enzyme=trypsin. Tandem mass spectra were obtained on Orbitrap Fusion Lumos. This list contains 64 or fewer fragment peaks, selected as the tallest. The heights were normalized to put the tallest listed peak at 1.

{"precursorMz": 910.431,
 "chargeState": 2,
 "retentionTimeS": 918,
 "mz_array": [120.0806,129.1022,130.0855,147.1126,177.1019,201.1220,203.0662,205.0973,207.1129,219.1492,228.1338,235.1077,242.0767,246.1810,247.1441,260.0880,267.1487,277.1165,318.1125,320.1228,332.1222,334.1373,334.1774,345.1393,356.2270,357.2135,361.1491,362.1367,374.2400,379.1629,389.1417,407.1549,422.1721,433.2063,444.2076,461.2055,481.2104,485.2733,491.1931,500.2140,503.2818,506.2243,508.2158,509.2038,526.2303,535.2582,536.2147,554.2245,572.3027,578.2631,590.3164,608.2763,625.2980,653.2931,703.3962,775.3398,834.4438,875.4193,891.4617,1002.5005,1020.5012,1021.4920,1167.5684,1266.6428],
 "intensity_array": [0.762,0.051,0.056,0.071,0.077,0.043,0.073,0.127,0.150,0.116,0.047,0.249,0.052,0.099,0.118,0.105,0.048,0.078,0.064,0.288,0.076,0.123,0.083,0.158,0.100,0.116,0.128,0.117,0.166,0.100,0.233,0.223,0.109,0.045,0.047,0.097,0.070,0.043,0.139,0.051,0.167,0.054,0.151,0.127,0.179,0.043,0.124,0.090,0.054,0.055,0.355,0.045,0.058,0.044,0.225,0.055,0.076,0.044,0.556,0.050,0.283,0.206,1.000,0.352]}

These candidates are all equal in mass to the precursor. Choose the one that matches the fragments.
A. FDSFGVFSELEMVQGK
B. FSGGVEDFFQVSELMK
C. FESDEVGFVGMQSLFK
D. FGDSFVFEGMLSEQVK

D (FGDSFVFEGMLSEQVK).

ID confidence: firm
Peak assignments: 1167.5684 = y10; 120.0806 = immonium F; 891.4617 = y8; 590.3164 = y5; 1266.6428 = y11; 320.1228 = b3; 1020.5012 = y9; 235.1077 = int(SF); 389.1417 = b4-18; 703.3962 = y6; 407.1549 = b4; 526.2303 = a5; 503.2818 = y4; 374.2400 = y3; 345.1393 = int(SEQ); 207.1129 = int(SF-28); 205.0973 = b2; 536.2147 = b5-18; 334.1373 = int(FEG); 247.1441 = int(FV); 219.1492 = int(FV-28); 357.2135 = y3-17; 260.0880 = int(GDS); 379.1629 = a4; 356.2270 = y3-18; 246.1810 = y2; 461.2055 = int(MLSE); 554.2245 = b5; 334.1774 = int(SFV); 277.1165 = int(FE); 177.1019 = a2; 834.4438 = y7; 203.0662 = int(DS); 147.1126 = y1; 318.1125 = int(EGM); 625.2980 = a6; 130.0855 = y1-17; 572.3027 = y5-18; 242.0767 = int(GDS-18); 129.1022 = y1-18; 1002.5005 = y9-18; 444.2076 = int(SEQV); 228.1338 = int(QV); 433.2063 = int(VFEG); 653.2931 = b6; 201.1220 = int(LS); 485.2733 = y4-18